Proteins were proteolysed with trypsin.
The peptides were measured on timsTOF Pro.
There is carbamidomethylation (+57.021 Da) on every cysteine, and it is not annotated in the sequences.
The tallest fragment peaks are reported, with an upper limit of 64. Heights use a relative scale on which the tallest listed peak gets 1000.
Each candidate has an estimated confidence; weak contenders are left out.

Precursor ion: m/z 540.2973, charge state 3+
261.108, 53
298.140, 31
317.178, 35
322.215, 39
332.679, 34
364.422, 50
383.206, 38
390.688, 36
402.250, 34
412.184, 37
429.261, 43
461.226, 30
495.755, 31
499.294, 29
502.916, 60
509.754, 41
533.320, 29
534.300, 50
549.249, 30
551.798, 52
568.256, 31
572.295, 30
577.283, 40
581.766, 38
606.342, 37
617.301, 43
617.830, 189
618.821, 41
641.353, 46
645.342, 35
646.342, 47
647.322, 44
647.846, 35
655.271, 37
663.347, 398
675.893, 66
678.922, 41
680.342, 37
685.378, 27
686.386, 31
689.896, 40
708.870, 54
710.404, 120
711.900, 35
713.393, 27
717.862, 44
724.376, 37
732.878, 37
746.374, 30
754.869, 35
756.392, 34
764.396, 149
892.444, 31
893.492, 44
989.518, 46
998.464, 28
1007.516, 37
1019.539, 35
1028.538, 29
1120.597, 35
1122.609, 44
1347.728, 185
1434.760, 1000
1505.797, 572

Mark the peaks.
663.347  y6
764.396  y7 +T
1007.516  y9 +DK
1120.597  y10 +L
617.830  y11²⁺ +N
1347.728  y12 +L
1434.760  y13 +S
1505.797  y14 +A
645.342  y6-H2O
551.798  y10-H2O²⁺
1122.609  b11-H2O
534.300  precursor-H2O³⁺

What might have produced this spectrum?
* IASLNLDKTPSFQGK 99%

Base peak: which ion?
m/z 1434.760 is y13: the last 13 residues (SLNLDKTPSFQGK), charge 1+.

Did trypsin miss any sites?
Cleavage did not occur after K8; the total is 1.

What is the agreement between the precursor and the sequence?
Compared with the calculated m/z (540.2982), the error amounts to -1.6 ppm.